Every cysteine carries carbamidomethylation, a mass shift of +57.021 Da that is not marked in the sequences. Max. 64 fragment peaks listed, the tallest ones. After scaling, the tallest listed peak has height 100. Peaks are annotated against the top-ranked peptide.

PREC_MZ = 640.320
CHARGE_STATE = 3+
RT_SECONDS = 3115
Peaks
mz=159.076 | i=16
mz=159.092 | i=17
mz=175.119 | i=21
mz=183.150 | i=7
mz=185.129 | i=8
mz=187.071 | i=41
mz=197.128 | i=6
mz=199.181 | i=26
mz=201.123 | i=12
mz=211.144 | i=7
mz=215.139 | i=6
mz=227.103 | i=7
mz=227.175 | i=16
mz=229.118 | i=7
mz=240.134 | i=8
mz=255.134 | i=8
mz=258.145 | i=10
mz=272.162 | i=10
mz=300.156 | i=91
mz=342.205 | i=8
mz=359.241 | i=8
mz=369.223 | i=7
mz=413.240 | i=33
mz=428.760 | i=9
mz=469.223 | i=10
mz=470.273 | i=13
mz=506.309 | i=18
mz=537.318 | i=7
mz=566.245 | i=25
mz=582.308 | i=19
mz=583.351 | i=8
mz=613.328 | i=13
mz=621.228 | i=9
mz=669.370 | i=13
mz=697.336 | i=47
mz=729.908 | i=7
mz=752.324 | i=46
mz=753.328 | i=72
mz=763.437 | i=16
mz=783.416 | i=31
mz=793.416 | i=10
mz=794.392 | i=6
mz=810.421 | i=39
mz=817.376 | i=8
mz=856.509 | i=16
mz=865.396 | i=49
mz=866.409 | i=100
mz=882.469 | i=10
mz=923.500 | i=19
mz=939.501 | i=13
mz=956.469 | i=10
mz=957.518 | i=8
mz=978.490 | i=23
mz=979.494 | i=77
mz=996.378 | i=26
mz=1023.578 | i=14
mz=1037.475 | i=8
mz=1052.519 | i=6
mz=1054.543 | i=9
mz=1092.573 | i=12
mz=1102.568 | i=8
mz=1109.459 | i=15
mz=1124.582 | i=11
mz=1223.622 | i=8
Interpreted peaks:
y1	175.119
y3	359.241
y4	506.309
y5	669.370
y6	783.416
y8	939.501
y9	1102.568
b2	185.129
b7	817.376
Best match: IAQDLEM[Oxidation]YGVNYFAIR
Match confidence: fairly high
Intensity explained: 10%
Neutral mass: 1917.938 Da
Residues whose order the peaks leave open: I1-A2, Q3-M7, G9-V10, A14-I15

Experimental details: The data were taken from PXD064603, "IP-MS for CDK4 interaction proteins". The biological material was derived from Homo sapiens. Protease for the digest: trypsin. Spectra from Orbitrap Fusion Lumos, fragmentation method HCD.